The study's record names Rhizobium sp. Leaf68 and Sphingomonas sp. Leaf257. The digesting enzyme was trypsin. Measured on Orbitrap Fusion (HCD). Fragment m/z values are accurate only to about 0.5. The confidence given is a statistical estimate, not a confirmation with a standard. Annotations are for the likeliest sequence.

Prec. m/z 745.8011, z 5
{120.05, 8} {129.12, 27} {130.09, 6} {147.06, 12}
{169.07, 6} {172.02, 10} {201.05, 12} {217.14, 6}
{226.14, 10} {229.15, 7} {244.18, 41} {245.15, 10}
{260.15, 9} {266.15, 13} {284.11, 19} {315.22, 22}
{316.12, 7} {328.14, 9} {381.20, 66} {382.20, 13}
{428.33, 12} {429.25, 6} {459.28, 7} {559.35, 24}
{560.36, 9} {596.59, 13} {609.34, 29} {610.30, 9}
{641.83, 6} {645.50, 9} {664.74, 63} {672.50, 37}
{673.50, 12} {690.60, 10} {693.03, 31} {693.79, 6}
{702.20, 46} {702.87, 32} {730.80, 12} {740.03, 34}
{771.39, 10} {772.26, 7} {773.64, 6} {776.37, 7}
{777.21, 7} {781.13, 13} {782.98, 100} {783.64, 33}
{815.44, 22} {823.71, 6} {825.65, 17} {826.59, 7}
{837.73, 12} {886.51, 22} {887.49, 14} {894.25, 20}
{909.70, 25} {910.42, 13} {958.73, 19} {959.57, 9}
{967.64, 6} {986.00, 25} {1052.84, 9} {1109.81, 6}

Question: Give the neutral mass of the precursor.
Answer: Computed: 3723.969 Da. Method: (m/z − 1.00728) × 5.

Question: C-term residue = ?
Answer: Lysine (K).

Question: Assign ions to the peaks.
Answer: 147.06 -> y1, 244.18 -> y2, 315.22 -> y3, 428.33 -> y4, 559.35 -> y5, 672.50 -> y6, 771.39 -> y7, 886.51 -> y8, 641.83 -> y12^2+, 690.60 -> y13^2+, 693.03 -> y19^3+, 172.02 -> b2, 825.65 -> b17^2+, 894.25 -> b18^2+, 596.59 -> b18^3+, 967.64 -> b19^2+, 645.50 -> b19^3+, 664.74 -> b20^3+, 1052.84 -> b21^2+, 702.20 -> b21^3+, 740.03 -> b22^3+, 782.98 -> b23^3+, 815.44 -> b24^3+, 909.70 -> b27^3+, 129.12 -> y1-H2O, 226.14 -> y2-H2O, 958.73 -> b19-H2O^2+, 120.05 -> immonium F, 560.36 -> y5 13C, 673.50 -> y6 13C, 887.49 -> y8 13C

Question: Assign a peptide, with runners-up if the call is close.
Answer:
* GNMKPGAALAFAHGLNVHFGLIEPPADIDVIMIAPK - 0.99

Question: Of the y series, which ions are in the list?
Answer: y1, y2, y3, y4, y5, y6, y7, y8, y12, y13 and y19.